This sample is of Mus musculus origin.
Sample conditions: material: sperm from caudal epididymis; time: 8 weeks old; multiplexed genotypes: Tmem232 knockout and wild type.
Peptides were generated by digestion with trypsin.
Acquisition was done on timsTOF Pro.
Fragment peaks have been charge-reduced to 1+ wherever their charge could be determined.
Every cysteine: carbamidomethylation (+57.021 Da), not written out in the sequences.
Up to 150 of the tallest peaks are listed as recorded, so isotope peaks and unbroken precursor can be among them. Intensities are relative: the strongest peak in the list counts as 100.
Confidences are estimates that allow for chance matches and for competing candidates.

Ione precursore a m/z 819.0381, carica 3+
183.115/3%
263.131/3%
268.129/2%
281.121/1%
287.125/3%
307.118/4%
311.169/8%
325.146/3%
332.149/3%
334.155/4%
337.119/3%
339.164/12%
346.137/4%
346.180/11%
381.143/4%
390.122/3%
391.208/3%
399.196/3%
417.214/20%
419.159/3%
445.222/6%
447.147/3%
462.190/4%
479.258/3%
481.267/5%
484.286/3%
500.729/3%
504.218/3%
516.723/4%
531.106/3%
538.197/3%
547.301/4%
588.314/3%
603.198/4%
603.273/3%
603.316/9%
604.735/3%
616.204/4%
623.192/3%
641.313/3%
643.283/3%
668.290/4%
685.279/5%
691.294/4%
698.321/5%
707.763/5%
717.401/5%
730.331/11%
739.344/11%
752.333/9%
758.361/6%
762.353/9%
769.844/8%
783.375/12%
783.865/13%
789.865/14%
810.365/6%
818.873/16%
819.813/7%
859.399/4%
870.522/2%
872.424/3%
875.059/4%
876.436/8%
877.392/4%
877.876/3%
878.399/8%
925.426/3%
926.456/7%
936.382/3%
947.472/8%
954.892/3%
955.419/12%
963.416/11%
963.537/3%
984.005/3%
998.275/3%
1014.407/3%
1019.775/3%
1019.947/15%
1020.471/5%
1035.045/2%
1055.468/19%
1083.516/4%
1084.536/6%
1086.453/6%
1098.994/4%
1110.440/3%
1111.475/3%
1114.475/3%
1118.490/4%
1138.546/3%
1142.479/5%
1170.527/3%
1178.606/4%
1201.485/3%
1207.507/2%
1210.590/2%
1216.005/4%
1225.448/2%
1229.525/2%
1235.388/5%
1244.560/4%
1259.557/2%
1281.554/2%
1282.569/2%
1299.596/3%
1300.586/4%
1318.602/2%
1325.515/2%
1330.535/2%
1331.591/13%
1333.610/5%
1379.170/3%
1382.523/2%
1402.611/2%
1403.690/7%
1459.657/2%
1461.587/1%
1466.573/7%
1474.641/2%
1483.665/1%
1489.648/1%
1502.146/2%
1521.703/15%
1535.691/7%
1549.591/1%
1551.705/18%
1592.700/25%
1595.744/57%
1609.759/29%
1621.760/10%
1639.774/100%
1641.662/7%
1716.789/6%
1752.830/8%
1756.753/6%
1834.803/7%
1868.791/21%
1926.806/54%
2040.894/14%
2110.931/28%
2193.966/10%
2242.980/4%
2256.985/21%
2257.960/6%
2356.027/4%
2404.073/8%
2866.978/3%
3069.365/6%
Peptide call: VVM(ox)ALGDYMGASCHACIGGTNVR
Reliability: high, 99%
Modifications: oxidation on M3 | Precursor error: +0.5 ppm | Matched intensity: 20% | Bonds covered: 16 of 22 | Organism: Mus musculus | Observed mass: 2454.092 Da | Order not fixed by the main ion series: Y8-M9, C16-I17, G19-R23
Assigned peaks:
b3 346.180
b4 417.214
y6 603.316
y14^2+ 730.331
y8-NH3 859.399
y8 876.436
y16^2+ 877.392
y9 947.472
y18-NH3^2+ 954.892
b18^2+ 955.419
y18^2+ 963.416
y19^2+ 1019.947
y20^2+ 1055.468
y10 1084.536
y11 1244.560
y12 1331.591
y13 1402.611
y14 1459.657
b17-H2O 1834.803
y17 1868.791
y21 2256.985
y22 2356.027